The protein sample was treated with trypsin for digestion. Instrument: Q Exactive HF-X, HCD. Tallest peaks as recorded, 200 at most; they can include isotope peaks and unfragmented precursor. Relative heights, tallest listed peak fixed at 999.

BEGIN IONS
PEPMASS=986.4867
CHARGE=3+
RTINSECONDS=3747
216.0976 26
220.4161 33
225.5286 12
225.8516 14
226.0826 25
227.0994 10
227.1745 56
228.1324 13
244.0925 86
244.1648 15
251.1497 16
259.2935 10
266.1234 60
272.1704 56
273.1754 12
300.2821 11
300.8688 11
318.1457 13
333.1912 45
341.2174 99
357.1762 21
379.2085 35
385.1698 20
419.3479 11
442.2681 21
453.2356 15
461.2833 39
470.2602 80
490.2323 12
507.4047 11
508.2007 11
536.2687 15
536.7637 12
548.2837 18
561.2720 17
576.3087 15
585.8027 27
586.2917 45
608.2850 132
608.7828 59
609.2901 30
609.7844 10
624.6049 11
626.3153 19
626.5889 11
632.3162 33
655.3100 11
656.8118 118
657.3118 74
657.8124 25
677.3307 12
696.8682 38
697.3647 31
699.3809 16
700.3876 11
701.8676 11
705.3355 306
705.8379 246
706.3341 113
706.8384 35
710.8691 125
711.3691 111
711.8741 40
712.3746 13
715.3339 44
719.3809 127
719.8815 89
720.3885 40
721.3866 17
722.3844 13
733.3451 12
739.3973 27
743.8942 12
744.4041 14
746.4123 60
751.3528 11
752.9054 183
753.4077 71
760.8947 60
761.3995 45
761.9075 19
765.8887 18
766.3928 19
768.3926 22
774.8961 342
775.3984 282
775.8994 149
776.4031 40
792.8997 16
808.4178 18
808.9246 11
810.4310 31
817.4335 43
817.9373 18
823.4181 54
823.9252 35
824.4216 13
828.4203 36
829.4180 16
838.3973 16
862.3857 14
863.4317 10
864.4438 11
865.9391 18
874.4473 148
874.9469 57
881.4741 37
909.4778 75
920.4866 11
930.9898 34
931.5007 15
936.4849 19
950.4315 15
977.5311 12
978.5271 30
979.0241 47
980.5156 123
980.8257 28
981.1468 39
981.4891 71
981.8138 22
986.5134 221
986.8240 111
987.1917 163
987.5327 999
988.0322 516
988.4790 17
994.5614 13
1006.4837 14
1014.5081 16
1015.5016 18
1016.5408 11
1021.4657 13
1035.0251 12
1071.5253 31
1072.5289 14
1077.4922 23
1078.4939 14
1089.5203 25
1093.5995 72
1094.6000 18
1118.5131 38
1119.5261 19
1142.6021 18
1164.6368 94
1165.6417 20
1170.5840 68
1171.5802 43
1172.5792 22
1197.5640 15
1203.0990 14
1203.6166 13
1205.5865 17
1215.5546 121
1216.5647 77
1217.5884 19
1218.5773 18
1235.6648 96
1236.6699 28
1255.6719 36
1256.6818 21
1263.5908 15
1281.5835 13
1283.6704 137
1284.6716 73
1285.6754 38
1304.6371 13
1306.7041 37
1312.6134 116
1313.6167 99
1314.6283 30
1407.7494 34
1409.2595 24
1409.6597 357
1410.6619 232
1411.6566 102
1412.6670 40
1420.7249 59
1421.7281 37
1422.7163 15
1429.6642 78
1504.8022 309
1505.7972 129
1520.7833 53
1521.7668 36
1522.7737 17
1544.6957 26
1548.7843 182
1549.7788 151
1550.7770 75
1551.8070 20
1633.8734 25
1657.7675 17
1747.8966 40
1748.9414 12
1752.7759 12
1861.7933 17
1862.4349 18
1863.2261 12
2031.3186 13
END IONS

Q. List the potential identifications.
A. SIRNDIEWGVLHQPPPPAGSEEGSAWK
Reliability: very strong, 99%
Also possible: none

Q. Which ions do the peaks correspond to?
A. 216.10 = internal-AGS, 251.15 = internal-LH, 266.12 = internal-HQ, 333.19 = y_2, 379.21 = internal-LHQ, 536.27 = b_9++, 548.28 = y_5, 585.80 = b_10++, 586.29 = b_5, 608.29 = y_12++, 608.78 = y_12++ isotope, 609.29 = y_12++ 2nd isotope, 656.81 = y_13++, 657.31 = y_13++ isotope, 657.81 = y_13++ 2nd isotope, 677.33 = y_6, 699.38 = b_6, 700.39 = b_6 isotope, 701.87 = b_12-H2O++, 705.34 = y_14++, 705.84 = y_14++ isotope, 706.33 = y_14++ 2nd isotope, 706.84 = y_14++ 3rd isotope, 710.87 = b_12++, 711.37 = b_12++ isotope, 711.87 = b_12++ 2nd isotope, 712.37 = b_12++ 3rd isotope, 765.89 = b_13-H2O++, 766.39 = b_13-NH3++, 774.90 = b_13++, 775.40 = b_13++ isotope, 775.90 = b_13++ 2nd isotope, 776.40 = b_13++ 3rd isotope, 823.42 = b_14++, 823.93 = b_14++ isotope, 824.42 = b_14++ 2nd isotope, 828.42 = b_7, 829.42 = b_7 isotope, 863.43 = b_15-NH3++, 920.49 = b_16++, 950.43 = y_9, 980.83 = parent-NH3+++, 1014.51 = b_8, 1021.47 = y_10, 1071.53 = b_9, 1072.53 = b_9 isotope, 1118.51 = y_11, 1119.53 = y_11 isotope, 1170.58 = b_10, 1171.58 = b_10 isotope, 1172.58 = b_10 2nd isotope, 1197.56 = y_12-H2O, 1205.59 = b_22++, 1215.55 = y_12, 1216.56 = y_12 isotope, 1255.67 = a_11, 1256.68 = a_11 isotope, 1283.67 = b_11, 1284.67 = b_11 isotope, 1285.68 = b_11 2nd isotope, 1304.64 = b_25-NH3++, 1312.61 = y_13, 1313.62 = y_13 isotope, 1314.63 = y_13 2nd isotope, 1409.66 = y_14, 1410.66 = y_14 isotope, 1411.66 = y_14 2nd isotope, 1412.67 = y_14 3rd isotope, 1420.72 = b_12, 1421.73 = b_12 isotope, 1520.78 = a_13, 1548.78 = b_13, 1549.78 = b_13 isotope, 1550.78 = b_13 2nd isotope, 1657.77 = y_16-NH3

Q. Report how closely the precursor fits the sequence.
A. Theory gives m/z 986.4895; the error is then -2.9 ppm.

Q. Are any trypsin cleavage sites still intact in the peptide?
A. The missed-cleavage count is 1, with no cut after R3.

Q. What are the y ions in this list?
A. y2, y5, y6, y9, y10, y11, y12, y13 and y14.

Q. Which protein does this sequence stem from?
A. Mid1-interacting protein 1 (MID1IP1, Q9NPA3), residues 96 to 122.